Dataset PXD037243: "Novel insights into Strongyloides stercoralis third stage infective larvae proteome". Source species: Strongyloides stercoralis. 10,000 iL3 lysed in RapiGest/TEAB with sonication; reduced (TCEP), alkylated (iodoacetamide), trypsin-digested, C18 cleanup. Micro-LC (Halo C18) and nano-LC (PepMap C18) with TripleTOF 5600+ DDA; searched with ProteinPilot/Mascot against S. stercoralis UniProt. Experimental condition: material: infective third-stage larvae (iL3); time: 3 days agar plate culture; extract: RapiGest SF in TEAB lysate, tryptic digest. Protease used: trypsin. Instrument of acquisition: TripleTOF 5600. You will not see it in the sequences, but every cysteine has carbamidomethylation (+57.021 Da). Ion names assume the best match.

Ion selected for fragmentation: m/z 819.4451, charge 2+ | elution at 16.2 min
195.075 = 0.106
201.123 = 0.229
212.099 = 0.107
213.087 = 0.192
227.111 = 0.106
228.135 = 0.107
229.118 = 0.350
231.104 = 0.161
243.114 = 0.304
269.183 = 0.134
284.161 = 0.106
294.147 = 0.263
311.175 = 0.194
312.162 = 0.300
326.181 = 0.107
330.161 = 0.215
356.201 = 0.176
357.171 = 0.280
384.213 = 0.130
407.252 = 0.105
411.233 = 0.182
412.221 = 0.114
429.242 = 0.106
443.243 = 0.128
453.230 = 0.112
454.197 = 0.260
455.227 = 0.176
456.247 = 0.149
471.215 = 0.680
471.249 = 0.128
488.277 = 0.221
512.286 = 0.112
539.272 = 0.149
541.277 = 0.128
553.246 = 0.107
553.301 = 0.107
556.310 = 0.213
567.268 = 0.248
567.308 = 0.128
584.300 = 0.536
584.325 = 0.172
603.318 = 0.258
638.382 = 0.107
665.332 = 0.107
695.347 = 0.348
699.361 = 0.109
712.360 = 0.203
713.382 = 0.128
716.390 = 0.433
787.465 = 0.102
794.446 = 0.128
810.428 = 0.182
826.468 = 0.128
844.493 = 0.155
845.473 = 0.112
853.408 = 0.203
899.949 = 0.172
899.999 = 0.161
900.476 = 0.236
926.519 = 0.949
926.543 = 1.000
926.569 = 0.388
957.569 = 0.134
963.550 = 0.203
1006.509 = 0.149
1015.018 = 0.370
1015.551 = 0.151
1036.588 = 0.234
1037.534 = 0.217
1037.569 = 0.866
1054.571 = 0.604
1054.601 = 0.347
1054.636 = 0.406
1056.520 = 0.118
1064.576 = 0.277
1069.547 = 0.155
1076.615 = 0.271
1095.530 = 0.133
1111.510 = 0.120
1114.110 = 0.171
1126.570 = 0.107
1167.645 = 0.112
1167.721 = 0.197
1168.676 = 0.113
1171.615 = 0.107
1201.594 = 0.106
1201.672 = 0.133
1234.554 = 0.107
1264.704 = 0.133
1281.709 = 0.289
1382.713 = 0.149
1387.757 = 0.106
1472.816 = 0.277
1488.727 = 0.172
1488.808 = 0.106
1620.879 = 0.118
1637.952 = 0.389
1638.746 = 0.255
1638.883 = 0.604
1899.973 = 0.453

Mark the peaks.
y4 at 488.277, y5 at 603.318, y6 at 716.390, y8 at 926.519, y9 at 1054.601, y10 at 1167.645, y11 at 1281.709, b2 at 229.118, b3 at 357.171, b4 at 471.215, b5 at 584.300, b6 at 712.360, y4-NH3 at 471.249, y6-NH3 at 699.361, y9-H2O at 1036.588, y9-NH3 at 1037.569, y11-NH3 at 1264.704, b4-NH3 at 454.197, b5-NH3 at 567.268, b6-NH3 at 695.347, a2 at 201.123, a5 at 556.310, prec-H2O 2+ at 810.428

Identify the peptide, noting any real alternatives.
DLQNIQPIIDNLNK
Estimated probability: 99%
Could also be: none found

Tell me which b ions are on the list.
b2, b3, b4, b5 and b6.

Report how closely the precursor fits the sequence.
Expected m/z 819.4465; deviation -1.7 ppm.

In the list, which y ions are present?
y4, y5, y6, y8, y9, y10 and y11.